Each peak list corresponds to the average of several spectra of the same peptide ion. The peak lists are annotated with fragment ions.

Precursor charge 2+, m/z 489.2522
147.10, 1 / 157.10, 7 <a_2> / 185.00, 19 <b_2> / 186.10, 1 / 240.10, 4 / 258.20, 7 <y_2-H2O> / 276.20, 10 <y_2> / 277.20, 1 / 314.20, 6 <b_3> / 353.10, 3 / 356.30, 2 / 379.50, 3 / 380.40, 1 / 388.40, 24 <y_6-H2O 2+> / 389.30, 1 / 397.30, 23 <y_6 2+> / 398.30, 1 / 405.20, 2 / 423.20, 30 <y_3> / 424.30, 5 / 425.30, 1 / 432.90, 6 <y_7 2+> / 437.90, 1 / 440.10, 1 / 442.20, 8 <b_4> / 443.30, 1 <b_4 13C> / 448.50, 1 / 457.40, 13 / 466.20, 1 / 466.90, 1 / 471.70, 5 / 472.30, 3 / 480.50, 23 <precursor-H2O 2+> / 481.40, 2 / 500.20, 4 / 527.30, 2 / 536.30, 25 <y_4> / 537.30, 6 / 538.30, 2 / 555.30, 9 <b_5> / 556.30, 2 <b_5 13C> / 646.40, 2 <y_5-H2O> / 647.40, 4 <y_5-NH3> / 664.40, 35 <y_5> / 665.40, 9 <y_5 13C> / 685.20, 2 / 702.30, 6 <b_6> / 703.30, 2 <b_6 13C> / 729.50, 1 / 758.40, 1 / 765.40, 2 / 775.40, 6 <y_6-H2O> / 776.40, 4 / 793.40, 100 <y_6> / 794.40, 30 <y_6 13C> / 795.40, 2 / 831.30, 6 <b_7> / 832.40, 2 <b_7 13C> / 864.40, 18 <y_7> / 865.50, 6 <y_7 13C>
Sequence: LAEQLM(ox)EK (99%)
Formula: C41H72N10O15S
Intensity explained: 84%
Cleavages seen: 7 of 7
Protein: Apovitellenin-1 (P02659)
Position in protein: 87-94

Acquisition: The sample originates from Gallus gallus. Precursors were fragmented using CID. MS2 resolution: low (0.5 m/z tolerance).